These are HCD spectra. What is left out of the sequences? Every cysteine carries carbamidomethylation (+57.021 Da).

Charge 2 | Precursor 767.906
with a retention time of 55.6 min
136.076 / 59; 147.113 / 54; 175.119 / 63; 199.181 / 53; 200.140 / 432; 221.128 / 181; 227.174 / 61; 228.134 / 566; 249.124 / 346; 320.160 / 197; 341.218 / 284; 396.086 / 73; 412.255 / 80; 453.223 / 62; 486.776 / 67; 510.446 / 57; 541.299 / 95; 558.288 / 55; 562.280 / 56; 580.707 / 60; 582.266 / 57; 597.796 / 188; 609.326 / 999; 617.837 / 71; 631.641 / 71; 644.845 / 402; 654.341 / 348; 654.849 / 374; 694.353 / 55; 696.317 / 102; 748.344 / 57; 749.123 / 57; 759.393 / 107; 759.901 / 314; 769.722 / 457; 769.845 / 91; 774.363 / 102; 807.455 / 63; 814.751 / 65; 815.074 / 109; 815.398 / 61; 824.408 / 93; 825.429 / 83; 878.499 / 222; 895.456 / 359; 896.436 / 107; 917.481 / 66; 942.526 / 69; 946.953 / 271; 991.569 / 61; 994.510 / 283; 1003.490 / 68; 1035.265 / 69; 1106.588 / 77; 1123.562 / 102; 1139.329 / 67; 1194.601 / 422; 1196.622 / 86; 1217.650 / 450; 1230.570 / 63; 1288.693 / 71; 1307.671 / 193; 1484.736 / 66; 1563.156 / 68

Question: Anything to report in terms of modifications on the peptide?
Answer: None.

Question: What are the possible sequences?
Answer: NIIAEVAKNEFMR
Conf.: confident

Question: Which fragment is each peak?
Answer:
m/z 228.134: b(2)
m/z 200.140: a(2)
m/z 1194.601: y(10)
m/z 654.849: y(11)++ isotope
m/z 895.456: y(7)
m/z 654.341: y(11)++
m/z 341.218: b(3)
m/z 994.510: y(8)
m/z 1307.671: y(11)
m/z 597.796: y(10)++
m/z 759.393: parent-NH3++
m/z 1123.562: y(9)
m/z 696.317: y(5)
m/z 541.299: b(5)
m/z 824.408: y(6)
m/z 412.255: b(4)
m/z 175.119: y(1)
m/z 453.223: y(3)
m/z 582.266: y(4)
m/z 562.280: y(9)++

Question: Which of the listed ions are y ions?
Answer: y1, y3, y4, y5, y6, y7, y8, y9, y10 and y11.